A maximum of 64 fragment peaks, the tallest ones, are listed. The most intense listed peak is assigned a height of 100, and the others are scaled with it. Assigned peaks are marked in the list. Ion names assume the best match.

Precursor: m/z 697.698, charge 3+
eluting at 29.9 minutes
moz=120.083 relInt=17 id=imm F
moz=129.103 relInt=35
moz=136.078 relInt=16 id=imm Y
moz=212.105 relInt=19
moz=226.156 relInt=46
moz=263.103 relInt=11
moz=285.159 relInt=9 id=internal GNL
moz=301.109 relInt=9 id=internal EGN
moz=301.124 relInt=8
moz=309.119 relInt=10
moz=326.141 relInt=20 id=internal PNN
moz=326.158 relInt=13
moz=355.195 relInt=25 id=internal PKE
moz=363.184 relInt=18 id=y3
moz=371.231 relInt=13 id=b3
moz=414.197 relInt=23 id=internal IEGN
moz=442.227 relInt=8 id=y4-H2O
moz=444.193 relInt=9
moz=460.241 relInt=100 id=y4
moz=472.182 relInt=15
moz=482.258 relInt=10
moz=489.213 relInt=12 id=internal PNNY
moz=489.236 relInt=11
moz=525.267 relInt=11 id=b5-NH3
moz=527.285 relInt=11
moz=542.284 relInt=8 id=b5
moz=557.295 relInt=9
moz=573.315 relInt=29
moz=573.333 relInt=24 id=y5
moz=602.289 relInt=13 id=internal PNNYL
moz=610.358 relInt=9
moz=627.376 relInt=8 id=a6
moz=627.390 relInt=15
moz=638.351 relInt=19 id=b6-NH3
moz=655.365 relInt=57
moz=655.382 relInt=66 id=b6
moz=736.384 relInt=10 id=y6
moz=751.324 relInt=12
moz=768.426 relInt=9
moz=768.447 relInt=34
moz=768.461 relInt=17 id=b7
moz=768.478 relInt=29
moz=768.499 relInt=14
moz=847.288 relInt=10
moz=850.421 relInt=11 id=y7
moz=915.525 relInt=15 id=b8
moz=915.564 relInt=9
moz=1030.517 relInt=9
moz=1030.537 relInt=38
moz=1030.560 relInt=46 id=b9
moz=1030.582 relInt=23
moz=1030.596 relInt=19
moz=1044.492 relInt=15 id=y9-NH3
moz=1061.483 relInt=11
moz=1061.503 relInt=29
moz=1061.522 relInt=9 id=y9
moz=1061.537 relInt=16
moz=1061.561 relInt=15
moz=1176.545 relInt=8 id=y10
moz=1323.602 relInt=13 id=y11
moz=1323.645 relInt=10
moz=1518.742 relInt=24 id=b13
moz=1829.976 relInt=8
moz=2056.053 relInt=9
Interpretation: KIEGNLIFDPNNYLPKES
Posterior probability: 99%
Modifications: none
Matched intensity: 49%
Bonds covered: 11 of 17
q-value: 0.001
Source protein: Apolipoprotein B-100 (APOB, P04114)
Position in protein: 654-671
Protein's organism: Homo sapiens
Observed mass: 2090.072 Da

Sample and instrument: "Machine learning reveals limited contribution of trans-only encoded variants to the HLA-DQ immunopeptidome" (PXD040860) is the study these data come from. The sample comes from Homo sapiens. Sample conditions: run type: fraction series; strain: IHW09072; material: HLA-homozygous B lymphoblastoid cells; medium: RPMI with 15% fetal bovine serum and sodium pyruvate; extract: HLA-DQ-bound peptides (SPVL3 antibody affinity eluate); fraction: RP-HPLC fraction 24. No protease was used to prepare these peptides. Mass spectrometer: TripleTOF 5600.